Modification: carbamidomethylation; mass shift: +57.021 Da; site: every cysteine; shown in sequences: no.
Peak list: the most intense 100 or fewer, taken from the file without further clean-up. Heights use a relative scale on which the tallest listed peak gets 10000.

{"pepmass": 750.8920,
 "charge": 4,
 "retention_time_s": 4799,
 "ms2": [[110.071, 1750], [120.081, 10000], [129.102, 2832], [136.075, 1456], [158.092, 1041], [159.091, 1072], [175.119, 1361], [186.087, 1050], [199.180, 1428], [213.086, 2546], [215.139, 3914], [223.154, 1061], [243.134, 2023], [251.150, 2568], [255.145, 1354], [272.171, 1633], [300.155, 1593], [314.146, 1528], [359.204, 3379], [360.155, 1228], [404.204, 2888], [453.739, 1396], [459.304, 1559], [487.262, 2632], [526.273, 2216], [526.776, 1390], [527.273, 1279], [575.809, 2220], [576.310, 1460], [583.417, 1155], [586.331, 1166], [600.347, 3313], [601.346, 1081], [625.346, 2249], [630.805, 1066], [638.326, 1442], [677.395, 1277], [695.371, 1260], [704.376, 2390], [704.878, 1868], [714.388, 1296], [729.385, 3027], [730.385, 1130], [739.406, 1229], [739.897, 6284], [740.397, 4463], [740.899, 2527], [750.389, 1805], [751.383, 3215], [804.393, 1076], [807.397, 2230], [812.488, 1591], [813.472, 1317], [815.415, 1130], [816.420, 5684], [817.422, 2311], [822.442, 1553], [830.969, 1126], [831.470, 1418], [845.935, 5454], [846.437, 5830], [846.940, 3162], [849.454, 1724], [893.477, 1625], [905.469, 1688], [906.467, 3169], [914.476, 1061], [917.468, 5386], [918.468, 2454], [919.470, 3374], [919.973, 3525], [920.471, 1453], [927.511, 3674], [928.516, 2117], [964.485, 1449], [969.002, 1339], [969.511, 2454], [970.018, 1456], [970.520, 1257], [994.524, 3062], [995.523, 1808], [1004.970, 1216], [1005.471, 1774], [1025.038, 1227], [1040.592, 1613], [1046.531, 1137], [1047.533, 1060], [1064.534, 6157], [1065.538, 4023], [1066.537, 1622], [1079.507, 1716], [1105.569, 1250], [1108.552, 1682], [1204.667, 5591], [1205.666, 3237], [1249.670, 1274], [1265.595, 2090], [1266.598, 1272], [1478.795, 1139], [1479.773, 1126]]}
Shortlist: {"HLIAAGHDVHVVTGAPDFVFTSEIQSPR": "99%"}
PTMs: none
Formula: C135H206N38O40
Monoisotopic mass: 2999.5254 Da
Share of listed intensity explained: 59%
Bonds covered: 19 of 27
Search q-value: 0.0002
Order not shown by the fragments: H1-L2, I3-D8, T13-G14, P16-D17
Interpreted peaks:
| m/z | ion |
|---|---|
| 110.071 | imm(H) |
| 120.081 | imm(F) |
| 158.092 | y1-NH3+ |
| 175.119 | y1+ |
| 213.086 | internal PD |
| 223.154 | a2+ |
| 251.150 | b2+ |
| 255.145 | y2-NH3+ |
| 272.171 | y2+ |
| 359.204 | y3+ |
| 360.155 | internal PDF |
| 487.262 | y4+ |
| 526.273 | b10++ |
| 526.776 | b10++ iso1 |
| 527.273 | b10++ iso2 |
| 575.809 | b11++ |
| 576.310 | b11++ iso1 |
| 600.347 | y5+ |
| 601.346 | y5+ iso1 |
| 625.346 | b12++ |
| 704.376 | b14++ |
| 704.878 | b14++ iso1 |
| 729.385 | y6+ |
| 730.385 | y6+ iso1 |
| 739.897 | b15++ |
| 740.397 | b15++ iso1 |
| 740.899 | b15++ iso2 |
| 815.415 | b8+ |
| 816.420 | y7+ |
| 817.422 | y7+ iso1 |
| 845.935 | b17++ |
| 846.437 | b17++ iso1 |
| 846.940 | b17++ iso2 |
| 914.476 | b9+ |
| 917.468 | y8+ |
| 918.468 | y8+ iso1 |
| 919.470 | b18++ |
| 919.973 | b18++ iso1 |
| 920.471 | b18++ iso2 |
| 969.002 | b19++ |
| 969.511 | b19++ iso1 |
| 970.018 | b19++ iso2 |
| 970.520 | b19++ iso3 |
| 1046.531 | y9-H2O+ |
| 1047.533 | y9-H2O+ iso1 |
| 1064.534 | y9+ |
| 1065.538 | y9+ iso1 |
| 1066.537 | y9+ iso2 |
| 1249.670 | b12+ |
| 1478.795 | b15+ |
Likely co-fragmented peptide: LEGAGSEAGTLWDDGAFDGVRK [z=3] - b2+ 243.134, b3+ 300.155, y4+ 459.304, y8+ 849.454, y9+ 964.485, y10+ 1079.507, y11+ 1265.595

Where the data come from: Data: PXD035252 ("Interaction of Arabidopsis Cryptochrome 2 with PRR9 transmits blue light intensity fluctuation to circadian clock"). The analysed material came from Arabidopsis thaliana. Recorded for this sample: genotype: PRR9:PRR9-GFP transgenic; material: seedlings; treatment: blue light 40 µmol m-2 s-1; time: 5 h blue light from ZT0 (ZT5); medium: MS medium with 3% sucrose; extract: GFP-Trap immunoprecipitation of PRR9-GFP, on-bead trypsin digest. The proteins underwent trypsin digestion. Spectra were acquired by HCD fragmentation; the instrument was Orbitrap Fusion Lumos.